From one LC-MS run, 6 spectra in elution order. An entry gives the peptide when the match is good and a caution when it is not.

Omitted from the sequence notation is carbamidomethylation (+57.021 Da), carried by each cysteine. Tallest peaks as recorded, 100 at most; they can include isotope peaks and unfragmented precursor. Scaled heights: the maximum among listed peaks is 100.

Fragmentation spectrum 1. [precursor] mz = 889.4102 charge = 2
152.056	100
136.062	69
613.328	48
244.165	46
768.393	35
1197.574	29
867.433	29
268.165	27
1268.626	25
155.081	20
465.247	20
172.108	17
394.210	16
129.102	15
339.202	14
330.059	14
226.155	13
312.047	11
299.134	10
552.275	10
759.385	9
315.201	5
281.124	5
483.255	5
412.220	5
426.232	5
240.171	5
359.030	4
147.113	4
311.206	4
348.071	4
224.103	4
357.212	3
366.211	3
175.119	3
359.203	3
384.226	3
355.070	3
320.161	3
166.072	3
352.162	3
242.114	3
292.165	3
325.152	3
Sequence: GSPGLASGSVGQS[Phospho]PNSAPK 95%
PTMs: phosphorylation on S13 | Molecular formula: C70H117N22O30P | Organism: Homo sapiens | Precursor neutral mass: 1776.806 Da
Peak assignments: 147.113 (y1+); 244.165 (y2+); 315.201 (y3+); 613.328 (y6+); 242.114 (b3+); 299.134 (b4+); 412.220 (b5+); 483.255 (b6+); 129.102 (y1-H2O+); 226.155 (y2-H2O+); 384.226 (y4-H2O+); 867.433 (y9-H3PO4+); 1197.574 (y13-H3PO4+); 1268.626 (y14-H3PO4+); 768.393 (y17-H3PO4++); 224.103 (b3-H2O+); 281.124 (b4-H2O+); 394.210 (b5-H2O+); 465.247 (b6-H2O+); 552.275 (b7-H2O+); 155.081 (int(PG)); 268.165 (int(PGL)); 339.202 (int(PGLA)); 426.232 (int(PGLAS))

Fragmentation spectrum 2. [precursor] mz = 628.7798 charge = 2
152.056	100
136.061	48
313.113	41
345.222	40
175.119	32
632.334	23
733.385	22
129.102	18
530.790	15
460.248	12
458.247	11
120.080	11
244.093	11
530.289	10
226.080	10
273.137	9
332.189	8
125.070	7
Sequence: NES[Phospho]LTATDGLR 98%
PTMs: phosphorylation on S3 | Molecular formula: C47H82N15O23P | Organism: Homo sapiens | Precursor neutral mass: 1255.545 Da
Peak assignments: 175.119 (y1+); 345.222 (y3+); 460.248 (y4+); 632.334 (y6+); 733.385 (y7+); 244.093 (b2+); 458.247 (y9-H3PO4++); 226.080 (b2-H2O+); 313.113 (b3-H3PO4+)

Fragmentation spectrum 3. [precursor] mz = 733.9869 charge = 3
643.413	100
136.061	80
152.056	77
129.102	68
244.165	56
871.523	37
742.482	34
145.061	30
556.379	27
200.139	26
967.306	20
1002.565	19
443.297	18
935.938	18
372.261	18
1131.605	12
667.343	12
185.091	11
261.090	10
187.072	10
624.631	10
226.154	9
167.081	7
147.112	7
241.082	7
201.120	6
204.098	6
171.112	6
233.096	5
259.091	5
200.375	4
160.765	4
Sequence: SGSPS[Phospho]DNSGAEEMEVSLAKPK 40%; else SGSPSDNS[Phospho]GAEEMEVSLAKPK 35%; else SGS[Phospho]PSDNSGAEEMEVSLAKPK 20%
These differ only in where the modification sits.
Organism: Homo sapiens | Precursor neutral mass: 2198.939 Da
Peak assignments for the first candidate: 147.112 (y1+); 244.165 (y2+); 372.261 (y3+); 443.297 (y4+); 556.379 (y5+); 643.413 (y6+); 742.482 (y7+); 871.523 (y8+); 1002.565 (y9+); 1131.605 (y10+); 145.061 (b2+); 129.102 (y1-H2O+); 226.154 (y2-H2O+); 935.938 (y18-H3PO4++); 204.098 (a3+); 167.081 (int(SP-H2O)); 185.091 (int(SP)); 200.139 (int(AK)); 233.096 (int(EM-CO)); 241.082 (int(EE-H2O)); 259.091 (int(EE)); 261.090 (int(EM))

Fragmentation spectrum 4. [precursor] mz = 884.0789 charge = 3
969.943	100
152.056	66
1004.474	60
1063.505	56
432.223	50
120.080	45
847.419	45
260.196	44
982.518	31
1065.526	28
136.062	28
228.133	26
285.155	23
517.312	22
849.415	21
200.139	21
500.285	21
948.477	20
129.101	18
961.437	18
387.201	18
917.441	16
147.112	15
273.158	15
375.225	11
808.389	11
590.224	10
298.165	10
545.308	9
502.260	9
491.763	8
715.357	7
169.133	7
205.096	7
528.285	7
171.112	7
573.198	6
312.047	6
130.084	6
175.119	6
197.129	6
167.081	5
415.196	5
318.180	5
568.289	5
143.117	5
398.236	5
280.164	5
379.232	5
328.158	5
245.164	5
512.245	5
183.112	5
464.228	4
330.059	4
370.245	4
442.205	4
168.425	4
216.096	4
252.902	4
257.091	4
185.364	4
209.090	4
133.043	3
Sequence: FGINIPS[Phospho]PEHSNTIDVCNTVDIK 90%; else FGINIPSPEHSNT[Phospho]IDVCNTVDIK 5%
These differ only in where the modification sits.
PTMs: phosphorylation on S7 | Molecular formula: C111H177N30O41PS | Organism: Homo sapiens | Precursor neutral mass: 2649.215 Da
Peak assignments for the first candidate: 147.112 (y1+); 260.196 (y2+); 375.225 (y3+); 849.415 (y7+); 948.477 (y8+); 1063.505 (y9+); 808.389 (y14++); 205.096 (b2+); 318.180 (b3+); 432.223 (b4+); 545.308 (b5+); 129.101 (y1-H2O+); 130.084 (y1-NH3+); 1004.474 (y18-H3PO4++); 415.196 (b4-NH3+); 528.285 (b5-NH3+); 517.312 (a5+); 285.155 (int(GIN)); 398.236 (int(GINI)); 120.080 (imm. F); 133.043 (imm. C(cam))

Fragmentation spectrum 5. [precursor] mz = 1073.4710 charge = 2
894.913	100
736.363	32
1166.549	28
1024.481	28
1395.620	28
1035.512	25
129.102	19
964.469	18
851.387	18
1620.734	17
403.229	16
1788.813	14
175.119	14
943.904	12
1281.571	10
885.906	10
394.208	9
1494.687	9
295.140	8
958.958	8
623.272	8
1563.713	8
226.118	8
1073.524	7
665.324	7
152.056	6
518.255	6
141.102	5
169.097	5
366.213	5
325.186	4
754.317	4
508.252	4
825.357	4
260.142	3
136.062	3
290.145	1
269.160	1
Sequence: MKPAGS[Phospho]VNDMALDAFDLDR 99%
PTMs: phosphorylation on S6 | Molecular formula: C87H141N24O33PS2 | Organism: Homo sapiens | Precursor neutral mass: 2144.927 Da
Peak assignments: 175.119 (y1+); 290.145 (y2+); 403.229 (y3+); 518.255 (y4+); 665.324 (y5+); 736.363 (y6+); 851.387 (y7+); 964.469 (y8+); 1035.512 (y9+); 1166.549 (y10+); 1281.571 (y11+); 1395.620 (y12+); 1494.687 (y13+); 943.904 (y17++); 260.142 (b2+); 1563.713 (y14-H3PO4+); 1620.734 (y15-H3PO4+); 1788.813 (y17-H3PO4+); 894.913 (y17-H3PO4++); 958.958 (y18-H3PO4++); 1024.481 (precursor-H3PO4++); 141.102 (int(PA-CO)); 169.097 (int(PA)); 226.118 (int(PAG))

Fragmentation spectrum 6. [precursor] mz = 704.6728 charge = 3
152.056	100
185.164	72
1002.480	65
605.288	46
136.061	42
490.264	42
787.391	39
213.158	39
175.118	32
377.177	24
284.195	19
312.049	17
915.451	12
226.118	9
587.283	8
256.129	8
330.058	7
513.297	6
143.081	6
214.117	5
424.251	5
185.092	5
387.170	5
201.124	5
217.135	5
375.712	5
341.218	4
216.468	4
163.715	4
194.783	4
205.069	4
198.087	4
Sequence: LVAAASPSAMLSQS[Phospho]LDLSDR 98%
PTMs: phosphorylation on S14 | Molecular formula: C85H147N24O34PS | Organism: Homo sapiens | Precursor neutral mass: 2110.997 Da
Peak assignments: 175.118 (y1+); 377.177 (y3+); 490.264 (y4+); 605.288 (y5+); 213.158 (b2+); 284.195 (b3+); 513.297 (b6+); 587.283 (y5-H2O+); 787.391 (y7-H3PO4+); 915.451 (y8-H3PO4+); 1002.480 (y9-H3PO4+); 185.164 (a2+); 143.081 (int(AA)); 185.092 (int(SP)); 201.124 (int(LS)); 214.117 (int(AAA)); 256.129 (int(ASP)); 387.170 (int(PSAM))

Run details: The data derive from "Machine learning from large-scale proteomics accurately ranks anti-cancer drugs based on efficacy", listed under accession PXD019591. In terms of species, the sample is from Homo sapiens. Experimental condition: material: cancer cell line. Enzyme: trypsin. Measured on Q Exactive Plus.